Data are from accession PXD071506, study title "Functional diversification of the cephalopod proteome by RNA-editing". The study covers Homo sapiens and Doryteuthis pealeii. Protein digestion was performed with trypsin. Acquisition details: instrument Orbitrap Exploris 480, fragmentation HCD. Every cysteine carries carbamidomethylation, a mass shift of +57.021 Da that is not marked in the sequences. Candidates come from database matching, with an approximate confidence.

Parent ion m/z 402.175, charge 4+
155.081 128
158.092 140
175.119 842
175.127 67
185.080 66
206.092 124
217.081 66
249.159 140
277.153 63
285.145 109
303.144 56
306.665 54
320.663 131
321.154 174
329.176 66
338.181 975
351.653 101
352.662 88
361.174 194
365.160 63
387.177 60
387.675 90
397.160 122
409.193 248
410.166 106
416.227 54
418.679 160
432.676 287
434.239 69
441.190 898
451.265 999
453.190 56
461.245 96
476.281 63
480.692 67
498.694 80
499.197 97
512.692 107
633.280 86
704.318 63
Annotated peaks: y1-17 at 158.092; y1 at 175.119; internal-LY-28 at 249.159; internal-LY at 277.153; y2-17 at 321.154; y2 at 338.181; b6^2 at 352.662; b7^2 at 432.676; y3-17 at 434.239; y3 at 451.265; b8^2 at 512.692; b5 at 633.280; b6 at 704.318
Proposed peptide: HGKYM(ox)ACCMLYR, confident, 98%
Formula: C67H104N20O18S4
Bond coverage: 7 of 11
Order not fixed by the main ion series: H1-M5